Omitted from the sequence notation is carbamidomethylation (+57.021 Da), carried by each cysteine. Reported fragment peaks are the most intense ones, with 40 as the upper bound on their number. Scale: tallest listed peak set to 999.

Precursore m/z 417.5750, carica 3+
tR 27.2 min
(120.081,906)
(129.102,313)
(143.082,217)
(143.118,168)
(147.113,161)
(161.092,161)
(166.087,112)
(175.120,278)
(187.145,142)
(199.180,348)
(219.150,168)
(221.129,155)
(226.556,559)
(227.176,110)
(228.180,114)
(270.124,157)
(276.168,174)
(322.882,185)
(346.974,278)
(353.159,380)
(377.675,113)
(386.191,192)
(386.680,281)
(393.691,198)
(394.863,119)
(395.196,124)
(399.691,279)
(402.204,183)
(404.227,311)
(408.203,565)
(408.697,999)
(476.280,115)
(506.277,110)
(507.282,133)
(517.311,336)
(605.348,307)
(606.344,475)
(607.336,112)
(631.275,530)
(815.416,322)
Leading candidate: KINFTGSSVVAK, 60%
Precursor neutral mass: 1249.703 Da
Fragment assignments: imm(F) (120.081); y1-H2O (129.102); y1 (147.113)

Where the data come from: The sample analysed here came from Fomitopsis pinicola. The protease here was trypsin. The instrument used was Orbitrap Exploris 480.